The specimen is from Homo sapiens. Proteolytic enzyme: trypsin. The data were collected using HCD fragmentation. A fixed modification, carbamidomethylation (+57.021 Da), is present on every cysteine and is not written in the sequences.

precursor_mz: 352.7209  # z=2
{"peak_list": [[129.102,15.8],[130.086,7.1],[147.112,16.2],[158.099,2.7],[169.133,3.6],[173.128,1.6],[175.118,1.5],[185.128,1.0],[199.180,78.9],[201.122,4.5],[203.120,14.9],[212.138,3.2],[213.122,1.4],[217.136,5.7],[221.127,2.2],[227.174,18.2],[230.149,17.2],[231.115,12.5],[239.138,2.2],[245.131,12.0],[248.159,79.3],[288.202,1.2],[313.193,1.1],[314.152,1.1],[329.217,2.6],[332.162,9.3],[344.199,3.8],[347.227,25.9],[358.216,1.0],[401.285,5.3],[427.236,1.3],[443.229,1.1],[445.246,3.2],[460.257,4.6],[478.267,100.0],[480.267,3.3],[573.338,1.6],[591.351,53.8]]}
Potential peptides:
- LLMVTK, probability 0.95
Mods: none
Elemental formula: C32H61N7O8S
Monoisotopic mass: 703.4302 Da
Share of listed intensity explained: 94%
Order not fixed by the main ion series: none
Fragment ions: 129.102 is y1-H2O+, 130.086 is y1-NH3+, 147.112 is y1+, 173.128 is internal-VT-CO, 199.180 is a2+, 201.122 is internal-VT, 203.120 is internal-MV-CO, 217.136 is internal-LM-CO, 227.174 is b2+, 230.149 is y2-H2O+, 231.115 is internal-MV, 245.131 is internal-LM, 248.159 is y2+, 314.152 is internal-MVT-H2O, 329.217 is y3-H2O+, 332.162 is internal-MVT, 344.199 is internal-LMV, 347.227 is y3+, 358.216 is b3+, 445.246 is internal-LMVT, 460.257 is y4-H2O+, 478.267 is y4+, 573.338 is y5-H2O+, 591.351 is y5+